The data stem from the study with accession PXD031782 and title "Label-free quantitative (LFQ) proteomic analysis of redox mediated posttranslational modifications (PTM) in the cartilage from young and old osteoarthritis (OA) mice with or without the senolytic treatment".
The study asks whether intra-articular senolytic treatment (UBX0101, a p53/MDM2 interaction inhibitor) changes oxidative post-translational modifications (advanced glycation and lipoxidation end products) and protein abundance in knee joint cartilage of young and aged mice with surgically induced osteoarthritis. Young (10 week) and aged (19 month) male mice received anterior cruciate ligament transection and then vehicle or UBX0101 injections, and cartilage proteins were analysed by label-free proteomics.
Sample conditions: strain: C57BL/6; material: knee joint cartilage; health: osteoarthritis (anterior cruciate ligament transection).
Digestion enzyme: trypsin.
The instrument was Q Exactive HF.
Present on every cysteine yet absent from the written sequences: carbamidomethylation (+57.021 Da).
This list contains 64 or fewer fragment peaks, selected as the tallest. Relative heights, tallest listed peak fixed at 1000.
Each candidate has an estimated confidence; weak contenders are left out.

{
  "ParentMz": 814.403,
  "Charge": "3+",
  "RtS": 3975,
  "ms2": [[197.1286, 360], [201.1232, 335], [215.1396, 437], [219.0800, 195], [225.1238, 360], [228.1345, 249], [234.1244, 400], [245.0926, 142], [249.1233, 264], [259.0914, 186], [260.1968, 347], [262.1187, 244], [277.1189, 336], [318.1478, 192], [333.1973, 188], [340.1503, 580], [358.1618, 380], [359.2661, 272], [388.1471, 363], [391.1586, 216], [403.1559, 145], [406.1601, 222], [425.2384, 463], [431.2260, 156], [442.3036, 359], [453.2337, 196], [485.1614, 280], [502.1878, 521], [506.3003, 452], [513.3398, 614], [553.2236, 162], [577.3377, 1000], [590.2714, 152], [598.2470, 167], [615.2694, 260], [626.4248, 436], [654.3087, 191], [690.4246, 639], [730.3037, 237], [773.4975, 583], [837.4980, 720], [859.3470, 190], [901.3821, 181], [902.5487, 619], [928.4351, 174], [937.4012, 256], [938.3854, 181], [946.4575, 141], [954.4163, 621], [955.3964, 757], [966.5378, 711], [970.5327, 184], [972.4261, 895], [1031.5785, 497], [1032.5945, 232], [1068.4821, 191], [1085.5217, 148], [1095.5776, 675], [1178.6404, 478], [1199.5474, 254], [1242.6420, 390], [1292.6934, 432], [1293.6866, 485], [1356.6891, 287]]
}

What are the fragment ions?
y2: 260.1968
y3: 359.2661
y4: 506.3003
y5: 577.3377
y6: 690.4246
y7: 837.4980
y8: 966.5378
y9: 1095.5776
y10: 1242.6420
y11: 1356.6891
b3: 358.1618
b8: 901.3821
b9: 972.4261
b10: 1085.5217
b11: 1199.5474
y4-CH4SO: 442.3036
y5-CH4SO: 513.3398
y6-CH4SO: 626.4248
y7-CH4SO: 773.4975
y9-CH4SO: 1031.5785
y10-CH4SO: 1178.6404
y11-CH4SO: 1292.6934
b2-H2O: 225.1238
b3-H2O: 340.1503
b4-H2O: 453.2337
b6-H2O: 654.3087
b9-H2O: 954.4163
b9-NH3: 955.3964
b10-NH3: 1068.4821
a2: 215.1396
AM[+15.9949] internal: 219.0800
IN internal: 228.1345
NF-CO internal: 234.1244
FE-CO internal: 249.1233
EE internal: 259.0914
NF internal: 262.1187
FE internal: 277.1189
AM[+15.9949]V internal: 318.1478
SDNA internal: 388.1471
NFE internal: 391.1586
FEE internal: 406.1601
y11-CH4SO isotope: 1293.6866

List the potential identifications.
ELDINSDNAINFEEFLAM[+15.9949]VIK, near certain, 99%

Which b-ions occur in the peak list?
b3, b8, b9, b10 and b11.